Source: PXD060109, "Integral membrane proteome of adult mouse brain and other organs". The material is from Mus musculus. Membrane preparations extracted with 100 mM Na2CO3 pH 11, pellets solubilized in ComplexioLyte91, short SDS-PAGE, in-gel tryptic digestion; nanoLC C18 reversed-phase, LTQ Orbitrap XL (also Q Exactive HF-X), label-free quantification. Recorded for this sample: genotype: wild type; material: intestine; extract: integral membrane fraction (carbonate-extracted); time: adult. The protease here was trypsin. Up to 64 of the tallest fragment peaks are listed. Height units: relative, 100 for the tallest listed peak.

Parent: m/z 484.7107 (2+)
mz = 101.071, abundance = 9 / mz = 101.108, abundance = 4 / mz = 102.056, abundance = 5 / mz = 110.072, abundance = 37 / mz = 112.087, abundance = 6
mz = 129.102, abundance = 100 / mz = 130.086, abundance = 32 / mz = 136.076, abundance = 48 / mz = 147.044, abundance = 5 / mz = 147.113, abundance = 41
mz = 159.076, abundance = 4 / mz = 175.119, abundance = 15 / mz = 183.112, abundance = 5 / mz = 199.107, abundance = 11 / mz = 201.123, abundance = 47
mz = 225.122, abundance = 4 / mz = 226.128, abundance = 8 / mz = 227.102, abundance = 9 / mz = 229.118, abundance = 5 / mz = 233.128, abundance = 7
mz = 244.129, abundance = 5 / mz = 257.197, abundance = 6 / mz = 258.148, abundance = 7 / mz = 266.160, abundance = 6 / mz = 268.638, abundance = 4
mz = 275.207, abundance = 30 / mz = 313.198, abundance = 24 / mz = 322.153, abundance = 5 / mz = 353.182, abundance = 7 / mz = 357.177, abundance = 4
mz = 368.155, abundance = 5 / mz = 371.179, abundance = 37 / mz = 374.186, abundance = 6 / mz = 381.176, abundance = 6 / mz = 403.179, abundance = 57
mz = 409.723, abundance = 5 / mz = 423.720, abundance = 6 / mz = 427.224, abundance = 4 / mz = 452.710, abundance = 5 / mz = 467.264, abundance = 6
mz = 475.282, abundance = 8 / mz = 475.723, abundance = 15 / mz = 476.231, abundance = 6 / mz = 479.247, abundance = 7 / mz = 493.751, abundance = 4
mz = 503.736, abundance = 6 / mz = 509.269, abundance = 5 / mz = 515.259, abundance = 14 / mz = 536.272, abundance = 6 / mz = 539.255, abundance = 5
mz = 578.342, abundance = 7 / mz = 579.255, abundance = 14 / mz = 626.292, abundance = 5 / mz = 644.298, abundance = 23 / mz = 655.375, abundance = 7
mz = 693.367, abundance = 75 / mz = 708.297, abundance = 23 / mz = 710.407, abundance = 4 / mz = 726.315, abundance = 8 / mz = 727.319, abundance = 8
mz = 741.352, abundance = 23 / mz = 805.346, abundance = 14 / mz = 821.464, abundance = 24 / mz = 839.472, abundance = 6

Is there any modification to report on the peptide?
Yes; oxidation on M6.

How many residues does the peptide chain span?
Residues: 7.

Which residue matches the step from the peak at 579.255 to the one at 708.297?
Taking the difference yields 129.042, in agreement with glutamate (E), residue mass 129.043.

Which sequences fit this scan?
YPEQEM[Oxidation]R
P(correct): 99%
Other contenders: none in contention

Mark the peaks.
175.119 is y1, 322.153 is y2, 579.255 is y4, 708.297 is y5, 805.346 is y6, 403.179 is y6 2+, 515.259 is y4-CH4SO, 644.298 is y5-CH4SO, 741.352 is y6-CH4SO, 371.179 is y6-CH4SO 2+, 233.128 is a2, 452.710 is precursor-CH4SO 2+, 101.071 is imm(Q), 102.056 is imm(E), 112.087 is imm(R-NH3), 136.076 is imm(Y)

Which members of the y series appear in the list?
y1, y2, y4, y5 and y6.

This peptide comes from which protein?
Iodotyrosine deiodinase 1 (Iyd, Q9DCX8), residues 77 to 83.

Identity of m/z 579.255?
That peak, m/z 579.255, is y4: the last 4 residues (QEMR), charge 1+.